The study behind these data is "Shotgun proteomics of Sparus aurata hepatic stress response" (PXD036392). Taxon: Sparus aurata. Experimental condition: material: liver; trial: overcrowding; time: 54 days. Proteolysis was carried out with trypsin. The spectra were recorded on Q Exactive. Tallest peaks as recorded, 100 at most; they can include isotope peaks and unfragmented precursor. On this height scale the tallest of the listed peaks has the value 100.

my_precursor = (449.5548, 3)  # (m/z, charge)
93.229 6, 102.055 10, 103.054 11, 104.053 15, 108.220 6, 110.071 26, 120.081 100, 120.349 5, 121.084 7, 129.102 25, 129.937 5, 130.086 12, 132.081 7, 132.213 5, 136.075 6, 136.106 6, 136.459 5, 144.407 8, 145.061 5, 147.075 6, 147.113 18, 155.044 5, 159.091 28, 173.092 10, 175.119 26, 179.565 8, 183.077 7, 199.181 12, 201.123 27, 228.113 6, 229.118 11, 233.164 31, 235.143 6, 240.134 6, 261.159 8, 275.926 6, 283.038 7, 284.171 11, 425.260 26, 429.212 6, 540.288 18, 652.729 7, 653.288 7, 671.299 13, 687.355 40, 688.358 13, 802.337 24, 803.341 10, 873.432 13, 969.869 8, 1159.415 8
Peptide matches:
1) VEASSWFDHIR (prob. 99%)
PTMs: none; Chemical formula: C61H87N17O18; Error: +0.8 ppm; Matched intensity: 49%; Bonds covered: 6 of 10; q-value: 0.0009; Protein: Sulfotransferase (LOC115575713, A0A671Z0V8); Species: Sparus aurata; Neutral mass: 1345.643 Da; Residues the ladder does not order: V1-E2, A3-S5, H9-I10
Assignments:
175.119	y1+
425.260	y3+
540.288	y4+
687.355	y5+
873.432	y6+
229.118	b2+
201.123	a2+
102.055	imm. E
110.071	imm. H
120.081	imm. F
159.091	imm. W
121.084	imm. F isotope
688.358	y5+ isotope